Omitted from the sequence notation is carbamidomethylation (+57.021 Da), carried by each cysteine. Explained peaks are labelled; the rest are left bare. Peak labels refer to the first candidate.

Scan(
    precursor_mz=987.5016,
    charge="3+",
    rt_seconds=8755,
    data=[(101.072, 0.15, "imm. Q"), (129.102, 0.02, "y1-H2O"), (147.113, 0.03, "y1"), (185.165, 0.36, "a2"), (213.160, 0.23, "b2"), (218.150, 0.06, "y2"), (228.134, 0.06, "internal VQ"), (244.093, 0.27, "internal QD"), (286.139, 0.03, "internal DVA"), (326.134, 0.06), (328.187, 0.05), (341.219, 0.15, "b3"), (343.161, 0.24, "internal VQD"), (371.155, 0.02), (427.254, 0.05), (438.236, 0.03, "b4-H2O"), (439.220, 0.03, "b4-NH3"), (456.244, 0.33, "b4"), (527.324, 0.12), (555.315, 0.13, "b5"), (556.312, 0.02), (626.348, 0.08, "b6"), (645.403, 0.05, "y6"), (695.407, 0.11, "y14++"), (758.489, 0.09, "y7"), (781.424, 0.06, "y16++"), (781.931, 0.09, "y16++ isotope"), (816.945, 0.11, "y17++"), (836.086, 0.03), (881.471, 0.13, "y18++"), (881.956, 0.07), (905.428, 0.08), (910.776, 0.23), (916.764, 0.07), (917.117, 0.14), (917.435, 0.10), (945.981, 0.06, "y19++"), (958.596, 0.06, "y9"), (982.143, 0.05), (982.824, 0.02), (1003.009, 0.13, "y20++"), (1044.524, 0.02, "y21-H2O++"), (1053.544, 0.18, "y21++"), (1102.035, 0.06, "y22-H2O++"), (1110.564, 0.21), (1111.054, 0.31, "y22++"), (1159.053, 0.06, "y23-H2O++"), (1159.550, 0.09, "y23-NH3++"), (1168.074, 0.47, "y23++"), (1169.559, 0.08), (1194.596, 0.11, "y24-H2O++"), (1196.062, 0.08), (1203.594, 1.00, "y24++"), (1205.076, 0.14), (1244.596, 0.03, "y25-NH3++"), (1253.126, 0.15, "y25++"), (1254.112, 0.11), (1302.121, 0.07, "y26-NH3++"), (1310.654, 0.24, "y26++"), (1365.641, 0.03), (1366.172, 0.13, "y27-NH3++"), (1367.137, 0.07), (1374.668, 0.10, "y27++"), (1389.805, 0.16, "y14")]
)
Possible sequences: {"LVQDVANN(+0.98)TNEEAGDGTTTATVLARSIAK": "leaning, 65%", "LVQDVAN(+0.98)NTNEEAGDGTTTATVLARSIAK": "doubtful, 35%"}
Protein's organism: Homo sapiens; Precursor neutral mass: 2959.483 Da

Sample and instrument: The sample was sourced from Homo sapiens. Conditions of this sample: material: colorectal tissue, microdissected cells (FFPE); clinical group: adenoma. The proteins underwent trypsin digestion. Which fragmentation method? HCD.